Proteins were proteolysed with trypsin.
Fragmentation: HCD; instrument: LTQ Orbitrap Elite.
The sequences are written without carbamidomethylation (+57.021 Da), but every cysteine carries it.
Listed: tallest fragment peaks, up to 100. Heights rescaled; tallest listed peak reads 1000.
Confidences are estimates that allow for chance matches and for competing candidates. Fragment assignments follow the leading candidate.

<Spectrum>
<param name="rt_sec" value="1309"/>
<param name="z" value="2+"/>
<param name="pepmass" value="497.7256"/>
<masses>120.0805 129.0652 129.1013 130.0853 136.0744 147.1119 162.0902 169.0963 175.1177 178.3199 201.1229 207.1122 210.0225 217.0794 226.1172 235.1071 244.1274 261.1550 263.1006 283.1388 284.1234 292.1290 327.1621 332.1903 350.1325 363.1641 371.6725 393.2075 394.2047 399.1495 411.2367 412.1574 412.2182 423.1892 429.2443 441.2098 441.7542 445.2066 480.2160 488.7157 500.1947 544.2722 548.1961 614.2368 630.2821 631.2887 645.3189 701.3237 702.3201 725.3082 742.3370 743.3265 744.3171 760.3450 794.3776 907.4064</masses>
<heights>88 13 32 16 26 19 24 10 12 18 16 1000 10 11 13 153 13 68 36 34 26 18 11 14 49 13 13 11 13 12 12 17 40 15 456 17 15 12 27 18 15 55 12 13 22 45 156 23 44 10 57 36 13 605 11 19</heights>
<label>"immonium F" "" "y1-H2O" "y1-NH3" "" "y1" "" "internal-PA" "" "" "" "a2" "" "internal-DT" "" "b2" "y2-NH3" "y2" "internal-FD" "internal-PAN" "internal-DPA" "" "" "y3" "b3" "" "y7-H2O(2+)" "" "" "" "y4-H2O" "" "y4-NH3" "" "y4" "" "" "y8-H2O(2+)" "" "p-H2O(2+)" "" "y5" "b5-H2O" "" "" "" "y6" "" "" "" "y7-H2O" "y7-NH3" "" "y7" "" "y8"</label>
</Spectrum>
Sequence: SFDTDPANK (99%)
PTMs: none
Molecular formula: C42H63N11O17
Calculated monoisotopic mass: 993.4403 Da
Precursor mass error: -3.7 ppm
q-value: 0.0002